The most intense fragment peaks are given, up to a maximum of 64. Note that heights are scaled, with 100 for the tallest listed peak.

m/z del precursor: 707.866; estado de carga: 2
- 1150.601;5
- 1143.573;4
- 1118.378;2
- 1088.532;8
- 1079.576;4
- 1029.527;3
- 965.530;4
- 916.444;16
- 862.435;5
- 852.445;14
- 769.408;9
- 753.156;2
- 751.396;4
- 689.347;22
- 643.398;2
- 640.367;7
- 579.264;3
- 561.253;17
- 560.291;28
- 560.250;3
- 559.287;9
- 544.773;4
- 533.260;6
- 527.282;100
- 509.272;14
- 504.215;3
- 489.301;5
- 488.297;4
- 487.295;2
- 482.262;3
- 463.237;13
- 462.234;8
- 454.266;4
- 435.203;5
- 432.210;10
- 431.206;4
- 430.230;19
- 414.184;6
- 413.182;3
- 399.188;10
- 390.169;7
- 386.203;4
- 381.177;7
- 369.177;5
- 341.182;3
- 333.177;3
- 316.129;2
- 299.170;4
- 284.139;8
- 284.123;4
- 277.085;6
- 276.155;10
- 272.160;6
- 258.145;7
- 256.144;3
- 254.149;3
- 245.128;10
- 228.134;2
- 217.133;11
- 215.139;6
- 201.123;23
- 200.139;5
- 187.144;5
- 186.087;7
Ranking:
1) SLANIM(+15.99)ELPPGEK | near certain
Mods: oxidation on M6; Monoisotopic mass: 1413.7174 Da; Intensity explained: 56%; Bonds covered: 10 of 12; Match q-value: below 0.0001; Source protein: DNA gyrase subunit A (gyrA, Q8KG27); Position in protein: 582-594; Observed mass: 1413.717 Da
Ion assignments:
int AN 186.087
int NI-CO 200.139
b2 201.123
int NI 228.134
b3-H2O 254.149
y2-H2O 258.145
b3 272.160
y2 276.155
int M(+15.99)E 277.085
int PGE 284.123
int LAN 299.170
y3 333.177
b4-NH3 369.177
int PPGE 381.177
b4 386.203
int IM(+15.99)E 390.169
y4 430.230
b5-NH3 482.262
int NIM(+15.99)E 504.215
y5-H2O 509.272
y5 527.282
y6 640.367
y7-H2O 751.396
y7 769.408
y8-CH4SO 852.445
y8 916.444
y9-CH4SO 965.530
y9 1029.527
y10-CH4SO 1079.576
y10 1143.573

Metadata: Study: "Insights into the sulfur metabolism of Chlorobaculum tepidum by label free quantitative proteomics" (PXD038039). Organism: Chlorobaculum tepidum TLS. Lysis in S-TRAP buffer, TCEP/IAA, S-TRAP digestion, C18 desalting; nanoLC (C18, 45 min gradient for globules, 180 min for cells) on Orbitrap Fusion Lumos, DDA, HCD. The protein sample was treated with trypsin for digestion. The fragments were produced by HCD.